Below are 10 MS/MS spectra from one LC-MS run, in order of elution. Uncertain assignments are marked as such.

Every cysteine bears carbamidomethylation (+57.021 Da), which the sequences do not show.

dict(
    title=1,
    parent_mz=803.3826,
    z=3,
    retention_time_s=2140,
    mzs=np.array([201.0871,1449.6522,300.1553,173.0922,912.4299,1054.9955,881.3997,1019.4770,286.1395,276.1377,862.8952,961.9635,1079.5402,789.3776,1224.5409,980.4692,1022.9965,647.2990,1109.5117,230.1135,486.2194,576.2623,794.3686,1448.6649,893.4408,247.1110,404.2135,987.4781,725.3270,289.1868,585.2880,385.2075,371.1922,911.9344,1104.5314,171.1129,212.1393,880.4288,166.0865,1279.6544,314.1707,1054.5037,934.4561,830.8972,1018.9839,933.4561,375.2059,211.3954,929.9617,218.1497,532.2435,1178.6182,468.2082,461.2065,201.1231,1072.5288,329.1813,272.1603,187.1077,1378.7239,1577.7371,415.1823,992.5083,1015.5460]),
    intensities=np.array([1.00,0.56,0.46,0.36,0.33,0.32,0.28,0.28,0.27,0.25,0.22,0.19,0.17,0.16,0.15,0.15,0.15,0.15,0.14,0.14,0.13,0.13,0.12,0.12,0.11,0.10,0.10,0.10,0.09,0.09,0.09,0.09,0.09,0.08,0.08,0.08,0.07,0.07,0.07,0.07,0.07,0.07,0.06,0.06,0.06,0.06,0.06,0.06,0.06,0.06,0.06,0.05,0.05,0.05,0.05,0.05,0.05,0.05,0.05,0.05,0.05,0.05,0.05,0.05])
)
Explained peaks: 218.1497 y2 | 289.1868 y3 | 404.2135 y4 | 576.2623 y6 | 647.2990 y7 | 794.3686 y8 | 881.3997 y9 | 980.4692 y10 | 1109.5117 y11 | 1224.5409 y12 | 1449.6522 y14 | 725.3270 y14++ | 1577.7371 y15 | 789.3776 y15++ | 862.8952 y16++ | 912.4299 y17++ | 961.9635 y18++ | 1019.4770 y19++ | 1054.9955 y20++ | 1104.5314 y21++ | 201.0871 b2 | 300.1553 b3 | 371.1922 b4 | 486.2194 b5 | 585.2880 b6 | 201.1231 y2-NH3 | 830.8972 y16-CH4SO++ | 880.4288 y17-CH4SO++ | 929.9617 y18-CH4SO++ | 987.4781 y19-CH4SO++ | 1022.9965 y20-CH4SO++ | 1072.5288 y21-CH4SO++ | 468.2082 b5-H2O | 173.0922 a2 | 272.1603 a3 | 171.1129 internal-VA | 187.1077 internal-VS | 247.1110 internal-VM[Oxidation] | 276.1377 internal-M[Oxidation]K | 286.1395 internal-VAD | 314.1707 internal-DVV | 375.2059 internal-VM[Oxidation]K | 385.2075 internal-VADV | 415.1823 internal-EVAD | 461.2065 internal-DVVM[Oxidation]
Possible sequences: {"AEVADVVM[Oxidation]KPQN[Deamidated]EVSFAGDDAAK": "98%"}
Mods: oxidation on M8 and deamidation on N12
Precursor mass error: +1.9 ppm
Matched intensity: 84%
Neutral mass: 2407.126 Da
Stretches of unproven order: A1-E2, P10-Q11, G18-D19, A22-K23

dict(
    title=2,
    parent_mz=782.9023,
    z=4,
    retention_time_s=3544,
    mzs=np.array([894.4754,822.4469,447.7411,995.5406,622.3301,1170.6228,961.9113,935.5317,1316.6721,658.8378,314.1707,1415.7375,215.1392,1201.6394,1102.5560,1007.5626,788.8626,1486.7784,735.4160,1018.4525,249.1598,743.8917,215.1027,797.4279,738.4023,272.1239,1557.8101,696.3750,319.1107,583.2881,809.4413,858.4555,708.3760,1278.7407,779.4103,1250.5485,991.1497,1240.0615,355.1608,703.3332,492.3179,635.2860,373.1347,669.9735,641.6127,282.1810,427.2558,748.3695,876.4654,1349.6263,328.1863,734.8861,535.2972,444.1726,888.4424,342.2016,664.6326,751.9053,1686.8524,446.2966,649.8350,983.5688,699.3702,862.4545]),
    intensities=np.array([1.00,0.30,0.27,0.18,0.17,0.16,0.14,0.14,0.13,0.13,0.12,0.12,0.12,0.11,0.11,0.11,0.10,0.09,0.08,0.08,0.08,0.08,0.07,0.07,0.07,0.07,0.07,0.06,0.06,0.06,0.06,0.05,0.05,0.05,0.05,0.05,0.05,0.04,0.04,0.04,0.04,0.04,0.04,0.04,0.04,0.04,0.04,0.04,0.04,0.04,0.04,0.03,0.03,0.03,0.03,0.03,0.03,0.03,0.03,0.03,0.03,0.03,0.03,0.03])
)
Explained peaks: 583.2881 y4 | 696.3750 y5 | 797.4279 y6 | 894.4754 y7 | 447.7411 y7++ | 1007.5626 y8 | 1170.6228 y9 | 215.1392 b2 | 888.4424 b8 | 1201.6394 b11 | 1316.6721 b12 | 658.8378 b12++ | 1415.7375 b13 | 708.3760 b13++ | 1486.7784 b14 | 743.8917 b14++ | 1557.8101 b15 | 779.4103 b15++ | 1686.8524 b16 | 876.4654 y7-H2O | 649.8350 b12-H2O++ | 699.3702 b13-H2O++ | 734.8861 b14-H2O++ | 215.1027 internal-VD | 272.1239 internal-AAE | 314.1707 internal-VDV | 328.1863 internal-LVD | 373.1347 internal-AEN[Deamidated]G | 427.2558 internal-LVDV | 635.2860 internal-PTLCY | 748.3695 internal-PTLCYL
Possible sequences: {"TLTTEEGRTLVDVAAEN[Deamidated]GVYIPTLCYLK isolated at M+1": "90%"}
Mods: deamidation on N17
Matched intensity: 59%
Neutral mass: 3127.580 Da (M+1 peak)
Stretches of unproven order: T1-L2, T3-R8, T9-V11, N17-V19, C25-K28

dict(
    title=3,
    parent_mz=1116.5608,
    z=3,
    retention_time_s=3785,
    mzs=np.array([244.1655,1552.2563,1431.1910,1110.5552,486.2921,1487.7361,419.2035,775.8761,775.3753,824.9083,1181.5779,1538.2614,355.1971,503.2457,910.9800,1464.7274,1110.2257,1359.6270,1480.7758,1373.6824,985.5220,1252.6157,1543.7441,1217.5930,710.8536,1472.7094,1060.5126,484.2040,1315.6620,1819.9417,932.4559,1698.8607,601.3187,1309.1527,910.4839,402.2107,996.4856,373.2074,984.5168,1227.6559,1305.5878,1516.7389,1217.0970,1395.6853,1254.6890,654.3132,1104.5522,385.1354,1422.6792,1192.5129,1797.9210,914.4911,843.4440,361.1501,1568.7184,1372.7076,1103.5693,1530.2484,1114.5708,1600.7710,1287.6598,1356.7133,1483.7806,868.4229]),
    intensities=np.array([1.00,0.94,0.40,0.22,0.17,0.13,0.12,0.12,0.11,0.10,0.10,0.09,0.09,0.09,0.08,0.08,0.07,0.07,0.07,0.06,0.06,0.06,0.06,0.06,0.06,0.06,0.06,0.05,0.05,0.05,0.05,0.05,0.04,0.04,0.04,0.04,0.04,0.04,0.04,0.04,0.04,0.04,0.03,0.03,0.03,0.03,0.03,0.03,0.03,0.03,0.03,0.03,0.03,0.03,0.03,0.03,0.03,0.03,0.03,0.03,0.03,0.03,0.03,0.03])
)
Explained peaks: 244.1655 y2 | 373.2074 y3 | 486.2921 y4 | 601.3187 y5 | 843.4440 y7 | 914.4911 y8 | 985.5220 y9 | 1114.5708 y10 | 1227.6559 y11 | 1698.8607 y15 | 1797.9210 y16 | 1464.7274 y27++ | 419.2035 b3 | 402.2107 b6++ | 654.3132 b12++ | 710.8536 b13++ | 775.3753 b14++ | 824.9083 b15++ | 868.4229 b16++ | 932.4559 b17++ | 996.4856 b18++ | 1060.5126 b19++ | 1181.5779 b21++ | 1217.0970 b22++ | 1252.6157 b23++ | 1309.1527 b24++ | 1373.6824 b25++ | 1431.1910 b26++ | 1487.7361 b27++ | 1552.2563 b28++ | 1600.7710 b29++ | 355.1971 y3-H2O | 1422.6792 b26-NH3++ | 1543.7441 b28-NH3++ | 1110.2257 prec-H2O+++ | 1110.5552 prec-NH3+++ | 775.8761 b14++ isotope | 1217.5930 b22++ isotope
Possible sequences: {"RFDRVEASSMGALEVSQQQLEAALEDLEPK isolated at M+1": "99%"}
Mods: none
Matched intensity: 80%
Neutral mass: 3346.661 Da (M+1 peak)
Stretches of unproven order: R1-D3, R4-E6, A7-A12

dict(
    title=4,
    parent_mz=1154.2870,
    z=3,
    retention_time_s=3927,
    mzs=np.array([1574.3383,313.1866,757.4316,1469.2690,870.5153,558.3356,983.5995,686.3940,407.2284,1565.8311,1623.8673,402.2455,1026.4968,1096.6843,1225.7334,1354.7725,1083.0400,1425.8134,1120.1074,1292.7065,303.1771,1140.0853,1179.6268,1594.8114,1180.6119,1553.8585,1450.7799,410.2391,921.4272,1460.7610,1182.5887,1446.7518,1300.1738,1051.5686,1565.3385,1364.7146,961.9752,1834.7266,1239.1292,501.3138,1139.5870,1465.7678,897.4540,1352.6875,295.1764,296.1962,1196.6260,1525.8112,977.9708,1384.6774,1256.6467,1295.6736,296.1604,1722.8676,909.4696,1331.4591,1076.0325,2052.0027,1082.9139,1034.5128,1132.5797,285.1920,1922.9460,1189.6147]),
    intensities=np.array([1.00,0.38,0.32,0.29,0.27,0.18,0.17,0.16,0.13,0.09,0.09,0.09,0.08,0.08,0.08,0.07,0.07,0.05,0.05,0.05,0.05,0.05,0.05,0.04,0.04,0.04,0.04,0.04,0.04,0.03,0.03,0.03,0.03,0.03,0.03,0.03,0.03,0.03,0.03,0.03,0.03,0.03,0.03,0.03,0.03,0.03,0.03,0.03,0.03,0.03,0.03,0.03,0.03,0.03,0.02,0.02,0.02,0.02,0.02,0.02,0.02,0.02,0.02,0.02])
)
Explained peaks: 303.1771 y2 | 402.2455 y3 | 501.3138 y4 | 558.3356 y5 | 686.3940 y6 | 757.4316 y7 | 870.5153 y8 | 983.5995 y9 | 1096.6843 y10 | 1225.7334 y11 | 1354.7725 y12 | 1425.8134 y13 | 1553.8585 y14 | 1120.1074 y20++ | 1256.6467 y23++ | 1300.1738 y24++ | 1469.2690 y27++ | 1525.8112 y28++ | 1574.3383 y29++ | 1623.8673 y30++ | 1082.9139 y30+++ | 313.1866 b3 | 410.2391 b4 | 1182.5887 b22++ | 1239.1292 b23++ | 1295.6736 b24++ | 1460.7610 y27-NH3++ | 1565.3385 y29-H2O++ | 1565.8311 y29-NH3++ | 295.1764 b3-H2O | 296.1604 b3-NH3 | 285.1920 a3 | 296.1962 internal-VVP
Possible sequences: {"NVVPLPLQSSADRDTALEQAEELLLAQGVVQR isolated at M+1": "99%"}
Mods: none
Matched intensity: 77%
Neutral mass: 3459.839 Da (M+1 peak)
Stretches of unproven order: N1-V2, P6-Q8, S10-D12, R13-E18, Q31-R32

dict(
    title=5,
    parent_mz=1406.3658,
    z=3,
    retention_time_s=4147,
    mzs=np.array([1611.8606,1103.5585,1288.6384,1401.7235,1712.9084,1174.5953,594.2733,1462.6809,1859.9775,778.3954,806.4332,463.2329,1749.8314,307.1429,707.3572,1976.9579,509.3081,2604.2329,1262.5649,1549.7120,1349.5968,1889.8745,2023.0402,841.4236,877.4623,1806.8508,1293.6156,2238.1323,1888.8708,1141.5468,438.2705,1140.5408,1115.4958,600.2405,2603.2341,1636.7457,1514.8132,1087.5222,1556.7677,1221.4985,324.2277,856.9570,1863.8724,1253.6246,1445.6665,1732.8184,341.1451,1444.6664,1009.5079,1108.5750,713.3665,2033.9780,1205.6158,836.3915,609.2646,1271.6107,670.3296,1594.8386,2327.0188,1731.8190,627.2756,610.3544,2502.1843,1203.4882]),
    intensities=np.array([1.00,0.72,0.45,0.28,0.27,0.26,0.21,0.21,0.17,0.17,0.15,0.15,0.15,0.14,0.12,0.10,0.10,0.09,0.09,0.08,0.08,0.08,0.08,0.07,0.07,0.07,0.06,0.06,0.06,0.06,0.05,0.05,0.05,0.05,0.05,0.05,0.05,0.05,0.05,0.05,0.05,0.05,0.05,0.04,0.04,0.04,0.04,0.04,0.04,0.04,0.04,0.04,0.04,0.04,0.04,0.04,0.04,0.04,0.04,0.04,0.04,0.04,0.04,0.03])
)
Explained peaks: 307.1429 y2 | 463.2329 y4 | 594.2733 y5 | 707.3572 y6 | 778.3954 y7 | 877.4623 y8 | 1103.5585 y10 | 1174.5953 y11 | 1288.6384 y12 | 1401.7235 y13 | 1514.8132 y14 | 1611.8606 y15 | 806.4332 y15++ | 1712.9084 y16 | 856.9570 y16++ | 1859.9775 y17 | 2023.0402 y18 | 2238.1323 y21 | 713.3665 b6 | 841.4236 b7 | 1115.4958 b10 | 1262.5649 b11 | 1349.5968 b12 | 1462.6809 b13 | 1549.7120 b14 | 1636.7457 b15 | 1749.8314 b16 | 1806.8508 b17 | 1863.8724 b18 | 1976.9579 b19 | 2033.9780 b20 | 2502.1843 b24 | 2603.2341 b25 | 1271.6107 y12-NH3 | 1594.8386 y15-NH3 | 1444.6664 b13-H2O | 1445.6665 b13-NH3 | 1731.8190 b16-H2O | 1087.5222 b22-H2O++ | 324.2277 internal-PII | 341.1451 internal-PDQ | 438.2705 internal-PIIN | 509.3081 internal-PIINA | 600.2405 internal-PDQMQ | 1732.8184 b16-H2O isotope | 2604.2329 b25 isotope
Possible sequences: {"LKPDQMQGGCFSISSLGGLGGTYFTPIINAPEVAIMGVCK isolated at M+3": "70%", "LKPDQMQGGCFSISSLGGIGGTYFTPIINAPEVAIMGVCK isolated at M+3": "30%"}
The I/L forms fit the peaks equally well.
Neutral mass: 4216.076 Da (M+3 peak)

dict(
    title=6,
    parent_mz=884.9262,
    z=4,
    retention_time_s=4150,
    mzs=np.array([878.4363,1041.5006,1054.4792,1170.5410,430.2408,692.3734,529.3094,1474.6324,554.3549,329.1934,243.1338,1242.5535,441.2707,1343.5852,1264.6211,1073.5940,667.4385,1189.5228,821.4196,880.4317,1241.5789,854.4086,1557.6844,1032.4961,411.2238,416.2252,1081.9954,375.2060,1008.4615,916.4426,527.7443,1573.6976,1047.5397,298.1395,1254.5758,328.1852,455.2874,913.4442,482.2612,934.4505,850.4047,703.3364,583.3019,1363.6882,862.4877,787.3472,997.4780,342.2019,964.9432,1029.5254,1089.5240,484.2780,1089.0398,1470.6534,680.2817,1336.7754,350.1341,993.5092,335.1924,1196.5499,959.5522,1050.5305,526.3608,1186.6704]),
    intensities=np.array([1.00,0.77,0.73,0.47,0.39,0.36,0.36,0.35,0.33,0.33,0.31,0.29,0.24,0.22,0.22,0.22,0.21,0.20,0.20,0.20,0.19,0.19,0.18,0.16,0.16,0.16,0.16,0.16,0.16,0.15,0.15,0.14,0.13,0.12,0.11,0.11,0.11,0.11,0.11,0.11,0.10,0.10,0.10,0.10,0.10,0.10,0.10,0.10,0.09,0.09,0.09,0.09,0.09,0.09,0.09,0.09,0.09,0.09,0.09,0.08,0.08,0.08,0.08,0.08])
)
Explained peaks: 329.1934 y3 | 430.2408 y4 | 529.3094 y5 | 692.3734 y6 | 821.4196 y7 | 878.4363 y8 | 1041.5006 y9 | 1170.5410 y10 | 1241.5789 y11 | 1470.6534 y13 | 1557.6844 y14 | 441.2707 b4 | 554.3549 b5 | 667.4385 b6 | 959.5522 b8 | 1073.5940 b10 | 1186.6704 b11 | 526.3608 a5 | 880.4317 prec-H2O++++ | 328.1852 internal-IVD | 342.2019 internal-DLI | 350.1341 internal-YEG
Possible sequences: {"LIVDLIYEGGIANMNYSISN[Deamidated]NAEYGEYVTGPR": "50%", "LIVDLIYEGGIANMNYSISNN[Deamidated]AEYGEYVTGPR": "40%"}
These differ only in where the modification sits.
Neutral mass: 3535.676 Da

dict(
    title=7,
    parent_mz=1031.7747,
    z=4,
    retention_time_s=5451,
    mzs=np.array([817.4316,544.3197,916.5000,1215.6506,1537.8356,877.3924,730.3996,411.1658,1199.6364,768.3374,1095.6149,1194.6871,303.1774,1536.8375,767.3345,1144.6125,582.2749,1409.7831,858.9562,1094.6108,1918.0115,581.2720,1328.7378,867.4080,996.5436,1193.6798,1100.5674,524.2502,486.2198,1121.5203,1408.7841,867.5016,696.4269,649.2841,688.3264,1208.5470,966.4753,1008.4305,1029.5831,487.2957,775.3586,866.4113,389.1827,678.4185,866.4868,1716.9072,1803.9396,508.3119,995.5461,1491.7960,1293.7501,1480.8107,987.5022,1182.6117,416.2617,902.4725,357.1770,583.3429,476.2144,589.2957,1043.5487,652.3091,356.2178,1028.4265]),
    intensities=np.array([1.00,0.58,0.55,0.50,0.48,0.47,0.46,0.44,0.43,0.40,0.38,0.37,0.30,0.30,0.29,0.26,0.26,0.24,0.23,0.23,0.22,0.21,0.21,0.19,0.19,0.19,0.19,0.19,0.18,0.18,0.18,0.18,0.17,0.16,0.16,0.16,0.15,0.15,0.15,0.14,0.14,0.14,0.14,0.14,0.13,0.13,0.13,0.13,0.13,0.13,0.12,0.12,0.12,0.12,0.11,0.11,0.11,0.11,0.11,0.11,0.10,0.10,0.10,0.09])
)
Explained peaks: 303.1774 y3 | 416.2617 y4 | 487.2957 y5 | 544.3197 y6 | 730.3996 y7 | 817.4316 y8 | 916.5000 y9 | 1029.5831 y10 | 1144.6125 y11 | 1215.6506 y12 | 1328.7378 y13 | 1491.7960 y14 | 1716.9072 y16 | 858.9562 y16++ | 1803.9396 y17 | 902.4725 y17++ | 356.2178 b3 | 583.3429 b5 | 696.4269 b6 | 1043.5487 b9 | 1100.5674 b10 | 1199.6364 b11 | 678.4185 b6-H2O | 1182.6117 b11-NH3 | 357.1770 internal-PTGT | 389.1827 internal-PQY | 476.2144 internal-SPQY | 486.2198 internal-PTGTE | 649.2841 internal-PTGTEY | 688.3264 internal-PQYIAD
Possible sequences: {"ELLLNISEMGVPTGTEYLDMISPQYIADLVSWGAIGAR isolated at M+1": "99%"}
Mods: none
Matched intensity: 49%
Neutral mass: 4123.070 Da (M+1 peak)
Stretches of unproven order: E1-L3, L4-N5, S7-M9, P12-I21, P23-Q24, G36-R38

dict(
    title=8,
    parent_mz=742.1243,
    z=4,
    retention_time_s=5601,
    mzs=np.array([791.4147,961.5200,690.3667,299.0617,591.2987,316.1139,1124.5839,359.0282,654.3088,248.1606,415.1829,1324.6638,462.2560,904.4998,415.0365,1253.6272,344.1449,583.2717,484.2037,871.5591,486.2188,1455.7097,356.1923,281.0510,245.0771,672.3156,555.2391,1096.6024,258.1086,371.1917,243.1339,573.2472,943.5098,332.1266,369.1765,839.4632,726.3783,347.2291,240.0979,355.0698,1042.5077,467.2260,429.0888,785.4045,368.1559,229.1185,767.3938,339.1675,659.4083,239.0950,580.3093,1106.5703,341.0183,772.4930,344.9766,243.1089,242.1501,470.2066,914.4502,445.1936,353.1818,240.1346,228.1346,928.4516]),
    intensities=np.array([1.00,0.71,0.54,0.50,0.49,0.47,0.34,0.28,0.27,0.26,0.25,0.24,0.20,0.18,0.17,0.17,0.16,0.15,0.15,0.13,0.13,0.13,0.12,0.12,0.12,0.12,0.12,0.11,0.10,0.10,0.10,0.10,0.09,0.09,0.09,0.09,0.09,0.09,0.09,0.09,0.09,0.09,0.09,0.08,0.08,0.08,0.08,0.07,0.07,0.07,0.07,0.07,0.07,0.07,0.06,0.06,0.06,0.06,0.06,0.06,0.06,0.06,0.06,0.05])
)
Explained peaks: 248.1606 y2 | 347.2291 y3 | 462.2560 y4 | 591.2987 y5 | 690.3667 y6 | 791.4147 y7 | 904.4998 y8 | 961.5200 y9 | 1124.5839 y10 | 1253.6272 y11 | 1324.6638 y12 | 1455.7097 y13 | 316.1139 b3 | 415.1829 b4 | 486.2188 b5 | 573.2472 b6 | 672.3156 b7 | 785.4045 b8 | 914.4502 b9 | 1042.5077 b10 | 943.5098 y9-H2O | 1106.5703 y10-H2O | 555.2391 b6-H2O | 654.3088 b7-H2O | 767.3938 b8-H2O | 228.1346 internal-NL | 229.1185 internal-EV | 240.0979 internal-EQ-H2O | 242.1501 internal-QI | 243.1089 internal-QN | 243.1339 internal-IE | 245.0771 internal-N[Deamidated]E | 258.1086 internal-EQ | 332.1266 internal-MAE | 344.1449 internal-N[Deamidated]EV | 353.1818 internal-IEQ-H2O | 356.1923 internal-IQN | 371.1917 internal-IEQ | 445.1936 internal-TVED
Possible sequences: {"AN[Deamidated]EVASVIEQIQNLMAEYGLTVEDVTK": "95%"}
Mods: deamidation on N2
Precursor mass error: +1.5 ppm
Matched intensity: 72%
Neutral mass: 2964.468 Da
Stretches of unproven order: A1-E3, I11-L14, T26-K27

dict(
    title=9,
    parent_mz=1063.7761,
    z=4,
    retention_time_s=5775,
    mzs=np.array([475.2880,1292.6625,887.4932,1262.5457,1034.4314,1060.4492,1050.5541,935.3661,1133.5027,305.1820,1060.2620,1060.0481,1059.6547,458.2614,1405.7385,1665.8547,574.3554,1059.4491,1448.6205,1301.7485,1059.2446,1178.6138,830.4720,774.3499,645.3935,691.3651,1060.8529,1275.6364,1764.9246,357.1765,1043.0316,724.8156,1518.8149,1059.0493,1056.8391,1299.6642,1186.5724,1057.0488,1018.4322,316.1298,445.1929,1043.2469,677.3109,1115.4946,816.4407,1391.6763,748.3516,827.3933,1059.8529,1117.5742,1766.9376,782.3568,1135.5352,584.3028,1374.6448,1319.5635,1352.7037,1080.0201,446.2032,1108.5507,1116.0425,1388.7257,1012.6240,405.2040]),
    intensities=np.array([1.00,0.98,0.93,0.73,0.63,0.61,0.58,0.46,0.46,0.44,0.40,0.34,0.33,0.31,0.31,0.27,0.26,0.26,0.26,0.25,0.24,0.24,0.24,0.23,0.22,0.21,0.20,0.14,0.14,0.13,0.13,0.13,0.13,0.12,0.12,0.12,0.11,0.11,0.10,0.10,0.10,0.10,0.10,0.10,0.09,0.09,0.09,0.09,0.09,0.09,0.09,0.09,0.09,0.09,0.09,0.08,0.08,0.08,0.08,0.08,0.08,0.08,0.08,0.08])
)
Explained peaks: 305.1820 y3 | 475.2880 y5 | 574.3554 y6 | 645.3935 y7 | 830.4720 y9 | 887.4932 y10 | 1050.5541 y11 | 1178.6138 y12 | 1292.6625 y13 | 1405.7385 y14 | 1518.8149 y15 | 1665.8547 y16 | 1764.9246 y17 | 1352.7037 y26++ | 445.1929 b4 | 935.3661 b8 | 1034.4314 b9 | 1133.5027 b10 | 1262.5457 b11 | 1448.6205 b12 | 458.2614 y5-NH3 | 1275.6364 y13-NH3 | 1388.7257 y14-NH3 | 1115.4946 b10-H2O | 316.1298 internal-EW | 357.1765 internal-EVQ
Possible sequences: {"VTDEETMEVVEWVLGGEVQQDIVM[Oxidation]LINQYGGQAVGLTGK isolated at M+1": "98%"}
Mods: oxidation on M24
Matched intensity: 62%
Neutral mass: 4251.075 Da (M+1 peak)
Stretches of unproven order: V1-E4, E5-E8, L14-I22, G31-Q32, G35-L36, T37-K39

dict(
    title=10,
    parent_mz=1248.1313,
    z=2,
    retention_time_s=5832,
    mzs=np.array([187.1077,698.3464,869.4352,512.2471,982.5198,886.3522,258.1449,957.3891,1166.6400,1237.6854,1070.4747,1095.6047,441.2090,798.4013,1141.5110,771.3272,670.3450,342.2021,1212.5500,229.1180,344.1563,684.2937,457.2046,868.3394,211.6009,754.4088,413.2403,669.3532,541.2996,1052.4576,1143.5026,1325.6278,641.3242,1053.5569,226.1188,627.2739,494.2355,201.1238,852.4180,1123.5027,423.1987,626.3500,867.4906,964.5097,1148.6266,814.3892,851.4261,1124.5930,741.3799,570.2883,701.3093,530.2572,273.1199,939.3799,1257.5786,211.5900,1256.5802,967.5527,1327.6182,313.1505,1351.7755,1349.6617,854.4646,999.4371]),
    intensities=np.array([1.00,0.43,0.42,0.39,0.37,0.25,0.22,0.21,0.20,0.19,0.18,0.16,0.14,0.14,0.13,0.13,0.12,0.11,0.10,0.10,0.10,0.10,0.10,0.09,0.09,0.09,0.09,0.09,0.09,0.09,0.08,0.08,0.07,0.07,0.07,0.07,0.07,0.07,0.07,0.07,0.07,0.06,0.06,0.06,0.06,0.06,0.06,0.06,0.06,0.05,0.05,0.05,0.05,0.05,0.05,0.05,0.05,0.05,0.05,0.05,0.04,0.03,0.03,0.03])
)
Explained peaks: 187.1077 y2 | 258.1449 y3 | 530.2572 y6 | 698.3464 y8 | 1143.5026 y13 | 1256.5802 y14 | 1327.6182 y15 | 229.1180 b2 | 342.2021 b3 | 413.2403 b4 | 541.2996 b5 | 669.3532 b7 | 798.4013 b8 | 869.4352 b9 | 982.5198 b10 | 1095.6047 b11 | 1166.6400 b12 | 1237.6854 b13 | 512.2471 y6-H2O | 851.4261 b9-H2O | 852.4180 b9-NH3 | 964.5097 b10-H2O | 1148.6266 b12-H2O | 201.1238 a2 | 226.1188 internal-PAG | 273.1199 internal-GSQ | 313.1505 internal-PAGS | 344.1563 internal-AGSQ | 441.2090 internal-PAGSQ | 1257.5786 y14 isotope
Possible sequences: {"DLLAQGAEAILAALADSGDPAGSQAPA isolated at M+2": "99%"}
Mods: none
Matched intensity: 64%
Neutral mass: 2494.248 Da (M+2 peak)
Stretches of unproven order: D1-L2, G6-A7, A15-D19, P20-A21, G22-Q24, P26-A27

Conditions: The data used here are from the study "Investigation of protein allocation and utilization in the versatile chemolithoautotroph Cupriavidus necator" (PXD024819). Sample from Cupriavidus necator H16. Digestion was done with trypsin. Fragmentation was carried out by HCD, with Q Exactive HF as the instrument.